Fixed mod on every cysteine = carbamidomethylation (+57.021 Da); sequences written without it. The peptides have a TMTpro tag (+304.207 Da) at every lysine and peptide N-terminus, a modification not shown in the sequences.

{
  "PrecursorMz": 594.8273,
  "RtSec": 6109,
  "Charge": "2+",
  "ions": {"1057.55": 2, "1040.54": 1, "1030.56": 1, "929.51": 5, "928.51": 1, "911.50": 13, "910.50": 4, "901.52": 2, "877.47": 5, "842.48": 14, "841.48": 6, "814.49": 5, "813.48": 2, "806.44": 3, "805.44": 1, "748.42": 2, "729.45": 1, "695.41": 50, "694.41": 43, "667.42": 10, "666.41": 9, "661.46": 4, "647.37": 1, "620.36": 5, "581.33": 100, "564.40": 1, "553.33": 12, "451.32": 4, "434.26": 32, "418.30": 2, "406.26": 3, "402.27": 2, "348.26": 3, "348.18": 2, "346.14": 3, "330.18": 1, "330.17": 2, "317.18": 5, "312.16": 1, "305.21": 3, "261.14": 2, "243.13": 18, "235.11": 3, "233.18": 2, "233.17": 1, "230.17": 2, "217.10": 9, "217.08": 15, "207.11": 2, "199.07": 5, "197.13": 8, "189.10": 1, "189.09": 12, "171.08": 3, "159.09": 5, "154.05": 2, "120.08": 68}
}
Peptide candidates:
1. EFIFSEL, firm
PTMs: only the fixed ones; Calculated mass: 1187.6399 Da; Share of listed intensity explained: 68%; Bonds covered: 6 of 6; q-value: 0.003; Protein's organism: Rattus norvegicus; Observed mass: 1187.640 Da; Peptide ends: one end was not made by the enzyme
Assignments: y2 at 261.14; y3 at 348.18; b1 at 434.26; b2 at 581.33; b3 at 694.41; b4 at 841.48; b5 at 928.51; b6 at 1057.55; y2-H2O at 243.13; y3-H2O at 330.17; b5-H2O at 910.50; a1 at 406.26; a2 at 553.33; a3 at 666.41; a4 at 813.48; int. SE-CO at 189.09; int. SE-H2O at 199.07; int. FS-CO at 207.11; int. SE at 217.08; int. FS-H2O at 217.10; int. FS at 235.11; imm(F) at 120.08; tag ion at 305.21

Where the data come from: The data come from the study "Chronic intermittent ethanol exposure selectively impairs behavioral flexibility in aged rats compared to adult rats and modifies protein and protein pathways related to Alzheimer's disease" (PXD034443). Taxon: Rattus norvegicus. Sample details: material: hippocampus; time: aged (70 weeks old at start); tmt mix: ethanol gavage and water gavage rats; fraction: 23. Enzyme used for proteolysis: trypsin. MS instrument: Q Exactive HF.